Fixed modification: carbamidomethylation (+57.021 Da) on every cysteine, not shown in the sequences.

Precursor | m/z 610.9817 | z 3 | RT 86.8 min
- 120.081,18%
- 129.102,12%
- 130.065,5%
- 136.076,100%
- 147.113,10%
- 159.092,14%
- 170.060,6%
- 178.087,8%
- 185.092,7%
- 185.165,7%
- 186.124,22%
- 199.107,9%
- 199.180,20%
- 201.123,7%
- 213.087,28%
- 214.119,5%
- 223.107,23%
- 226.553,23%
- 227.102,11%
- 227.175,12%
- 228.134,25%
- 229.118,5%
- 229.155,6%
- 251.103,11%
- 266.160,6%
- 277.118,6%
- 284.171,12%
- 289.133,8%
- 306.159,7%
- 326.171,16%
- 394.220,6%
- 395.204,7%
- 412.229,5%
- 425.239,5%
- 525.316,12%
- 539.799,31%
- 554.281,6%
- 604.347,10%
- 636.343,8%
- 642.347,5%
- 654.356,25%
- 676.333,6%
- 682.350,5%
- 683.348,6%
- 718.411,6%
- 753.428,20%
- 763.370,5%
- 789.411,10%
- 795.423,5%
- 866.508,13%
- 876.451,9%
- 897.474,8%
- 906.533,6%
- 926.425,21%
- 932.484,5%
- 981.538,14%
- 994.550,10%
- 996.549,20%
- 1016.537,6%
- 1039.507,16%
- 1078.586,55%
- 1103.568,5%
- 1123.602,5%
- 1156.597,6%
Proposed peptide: WFEVLGAGMVHPNVFK
ID confidence: low, 60%
Explained peaks:
147.113 → y1
604.347 → y5
1156.597 → y11
129.102 → y1-H2O
412.229 → y7-NH3 2+
306.159 → a2
120.081 → imm(F)
159.092 → imm(W)

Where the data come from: The sample under study is from Fervidobacterium pennivorans DSM 9078. Sample conditions: strain: DSM 9078; genome: CP003260. The digest was prepared with trypsin. The data come from Orbitrap Exploris 480.